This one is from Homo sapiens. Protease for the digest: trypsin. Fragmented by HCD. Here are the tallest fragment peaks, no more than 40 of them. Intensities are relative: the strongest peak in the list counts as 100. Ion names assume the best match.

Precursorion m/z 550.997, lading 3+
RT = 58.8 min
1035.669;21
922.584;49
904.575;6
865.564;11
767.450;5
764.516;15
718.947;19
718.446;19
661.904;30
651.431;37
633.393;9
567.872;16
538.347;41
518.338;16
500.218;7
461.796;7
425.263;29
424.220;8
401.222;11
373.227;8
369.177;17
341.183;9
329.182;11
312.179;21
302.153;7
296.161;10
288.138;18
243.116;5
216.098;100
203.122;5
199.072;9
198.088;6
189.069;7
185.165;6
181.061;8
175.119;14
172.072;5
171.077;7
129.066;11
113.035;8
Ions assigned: y1 at 175.119, y2 at 312.179, y3 at 425.263, y4 at 538.347, y5 at 651.431, y6 at 764.516, y7 at 865.564, y8 at 922.584, y8^2 at 461.796, y9 at 1035.669, y9^2 at 518.338, y10^2 at 567.872, y11^2 at 633.393, y12^2 at 661.904, y13^2 at 718.446, b2 at 216.098, b3 at 329.182, y8-H2O at 904.575, b2-H2O at 198.088, b2-NH3 at 199.072, b4-NH3 at 369.177, b5-NH3 at 500.218, int(GM) at 189.069, int(GMV) at 288.138, int(LGM) at 302.153, int(LGMV) at 401.222, y13^2 isotope at 718.947
Candidates, best first: {"TNLGMVLGTLILLHR": 0.99}
Modifications: none; Molecular formula: C74H131N21O19S; From protein: Paladin (PALD1, Q9ULE6); Position in protein: 319-333; Precursor neutral mass: 1649.969 Da; Order not fixed by the main ion series: T1-N2